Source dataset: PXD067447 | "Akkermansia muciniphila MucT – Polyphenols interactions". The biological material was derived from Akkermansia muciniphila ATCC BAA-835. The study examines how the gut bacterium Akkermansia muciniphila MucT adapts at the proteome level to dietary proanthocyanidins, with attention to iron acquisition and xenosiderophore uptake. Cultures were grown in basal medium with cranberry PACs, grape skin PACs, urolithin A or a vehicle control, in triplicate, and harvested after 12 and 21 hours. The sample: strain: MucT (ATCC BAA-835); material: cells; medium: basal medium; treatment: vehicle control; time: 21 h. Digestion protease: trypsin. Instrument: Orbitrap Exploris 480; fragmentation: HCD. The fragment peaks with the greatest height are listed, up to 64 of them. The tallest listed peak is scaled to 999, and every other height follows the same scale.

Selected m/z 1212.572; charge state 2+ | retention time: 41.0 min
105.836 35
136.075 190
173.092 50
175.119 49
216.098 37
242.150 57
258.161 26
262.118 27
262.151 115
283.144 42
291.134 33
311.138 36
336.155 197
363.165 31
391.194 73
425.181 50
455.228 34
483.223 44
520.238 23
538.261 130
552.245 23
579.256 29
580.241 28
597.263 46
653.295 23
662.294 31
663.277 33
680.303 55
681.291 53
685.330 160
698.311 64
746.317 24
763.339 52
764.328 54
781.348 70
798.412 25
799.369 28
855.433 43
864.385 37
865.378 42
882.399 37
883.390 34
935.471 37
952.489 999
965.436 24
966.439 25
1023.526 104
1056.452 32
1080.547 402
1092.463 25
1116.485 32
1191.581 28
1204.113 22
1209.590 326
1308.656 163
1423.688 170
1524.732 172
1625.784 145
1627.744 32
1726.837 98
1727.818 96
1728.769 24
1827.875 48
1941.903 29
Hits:
1. TAYFNTTTTDVEGAPGLFFESR (confidence 99%)
Modifications: none
Formula: C109H158N26O37
Bond coverage: 20 of 21
From protein: Prepilin-type N-terminal cleavage/methylation domain-containing protein (Amuc_0745, B2UQ46)
Position in protein: 122-143
Taxon: Akkermansia muciniphila
Neutral mass: 2423.129 Da
Order taken from the database: T1-A2
Fragment matches: y1 = 175.119, y2 = 262.151, y3 = 391.194, y4 = 538.261, y5 = 685.330, y6 = 798.412, y7 = 855.433, y8 = 952.489, y9 = 1023.526, y10 = 1080.547, y11 = 1209.590, y12 = 1308.656, y13 = 1423.688, y14 = 1524.732, y15 = 1625.784, y16 = 1726.837, y17 = 1827.875, y18 = 1941.903, b2 = 173.092, b3 = 336.155, b4 = 483.223, b5 = 597.263, b6 = 698.311, b7 = 799.369, b10 = 1116.485, y11-H2O = 1191.581, b5-H2O = 579.256, b5-NH3 = 580.241, b6-H2O = 680.303, b6-NH3 = 681.291, b7-H2O = 781.348, b8-H2O = 882.399, b8-NH3 = 883.390, a4 = 455.228, internal NT = 216.098, internal FN = 262.118, internal YF-CO = 283.144, internal YF = 311.138, internal FNT = 363.165, internal YFN = 425.181, imm(Y) = 136.075